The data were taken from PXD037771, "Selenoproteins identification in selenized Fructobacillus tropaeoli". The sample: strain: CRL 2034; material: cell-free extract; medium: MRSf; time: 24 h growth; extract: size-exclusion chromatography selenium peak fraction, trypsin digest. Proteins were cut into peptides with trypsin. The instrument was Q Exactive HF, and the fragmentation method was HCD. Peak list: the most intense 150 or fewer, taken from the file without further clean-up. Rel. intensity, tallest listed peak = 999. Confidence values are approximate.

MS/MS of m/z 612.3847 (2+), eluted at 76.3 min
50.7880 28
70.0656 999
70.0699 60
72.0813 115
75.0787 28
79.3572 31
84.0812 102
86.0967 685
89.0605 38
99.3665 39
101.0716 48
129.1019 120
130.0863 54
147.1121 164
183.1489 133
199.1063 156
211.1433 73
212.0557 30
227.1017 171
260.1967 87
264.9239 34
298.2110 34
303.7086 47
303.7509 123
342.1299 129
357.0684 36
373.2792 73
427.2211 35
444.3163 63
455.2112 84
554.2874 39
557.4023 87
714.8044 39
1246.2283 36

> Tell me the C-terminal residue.
Lysine, K.

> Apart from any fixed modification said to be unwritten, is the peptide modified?
Modifications to report: none.

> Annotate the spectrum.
[(147.1121, "y1"), (260.1967, "y2"), (373.2792, "y3"), (444.3163, "y4"), (557.4023, "y5"), (211.1433, "b2"), (455.2112, "b4"), (129.1019, "y1-18"), (130.0863, "y1-17"), (183.1489, "a2"), (199.1063, "int(PE-28)"), (227.1017, "int(PE)"), (298.2110, "int(LAL)"), (342.1299, "int(PED)"), (70.0656, "P immonium"), (72.0813, "V immonium"), (84.0812, "K-17 immonium"), (86.0967, "L/I immonium")]

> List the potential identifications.
LPEDLVLALLK
Certainty: 99%

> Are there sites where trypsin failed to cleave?
No site was missed.

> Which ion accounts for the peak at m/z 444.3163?
At m/z 444.3163 the ion is y4, which denotes the last 4 residues (ALLK), charge 1+.

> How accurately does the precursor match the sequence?
A theoretical m/z of 612.3841 puts the error at +1.0 ppm.